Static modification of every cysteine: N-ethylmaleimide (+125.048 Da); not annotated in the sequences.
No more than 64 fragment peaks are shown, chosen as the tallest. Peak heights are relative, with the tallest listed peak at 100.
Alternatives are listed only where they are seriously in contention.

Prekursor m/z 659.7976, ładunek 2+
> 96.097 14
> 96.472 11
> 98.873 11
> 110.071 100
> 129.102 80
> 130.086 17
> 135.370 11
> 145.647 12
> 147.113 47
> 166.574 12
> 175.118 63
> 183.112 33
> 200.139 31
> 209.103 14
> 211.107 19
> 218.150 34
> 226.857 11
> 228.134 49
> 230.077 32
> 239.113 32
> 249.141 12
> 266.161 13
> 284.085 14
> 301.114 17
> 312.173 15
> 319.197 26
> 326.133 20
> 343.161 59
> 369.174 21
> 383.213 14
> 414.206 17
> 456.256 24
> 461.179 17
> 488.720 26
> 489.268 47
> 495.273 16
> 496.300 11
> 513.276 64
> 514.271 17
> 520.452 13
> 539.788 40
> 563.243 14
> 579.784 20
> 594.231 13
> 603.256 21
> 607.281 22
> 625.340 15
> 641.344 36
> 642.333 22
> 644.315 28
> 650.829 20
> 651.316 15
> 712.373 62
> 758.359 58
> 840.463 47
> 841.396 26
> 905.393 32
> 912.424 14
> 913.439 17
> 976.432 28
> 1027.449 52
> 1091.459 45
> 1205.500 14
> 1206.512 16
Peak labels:
y1 +K 147.113
y2 +A 218.150
y3 +T 319.197
y4 +H 456.256
y5 +G 513.276
y6 +M 644.315
y7 +N 758.359
y8 +M(+15.99) 905.393
y9 +A 976.432
y9++ 488.720
y10 +D 1091.459
y11 +N 1205.500
y11++ 603.256
b2 +IN 228.134
b3 +D 343.161
y1-H2O 129.102
y1-NH3 130.086
y8-CH4SO 841.396
b2-NH3 211.107
b3-NH3 326.133
a2 200.139
internal ND 230.077
internal HT 239.113
internal NDA 301.114
immonium H 110.071
y11 isotope 1206.512
Proposed peptide: INDAM(+15.99)NMGHTAK
Match confidence: 99%
Modifications: oxidation on M5; Formula: C52H87N17O19S2; Theoretical neutral mass: 1317.5806 Da; Intensity explained: 53%; Bond coverage: 11 of 11; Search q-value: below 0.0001; Observed mass: 1317.581 Da; Stretches of unproven order: none

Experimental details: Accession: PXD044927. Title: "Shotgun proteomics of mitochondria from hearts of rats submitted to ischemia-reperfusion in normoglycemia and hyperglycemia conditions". Sample organism: Rattus norvegicus. Sample details: material: cardiac mitochondria; treatment: ex vivo ischemia-reperfusion; medium: hyperglycemic Krebs-Henseleit buffer. The peptides come from proteins digested with trypsin. Instrument: Q Exactive HF.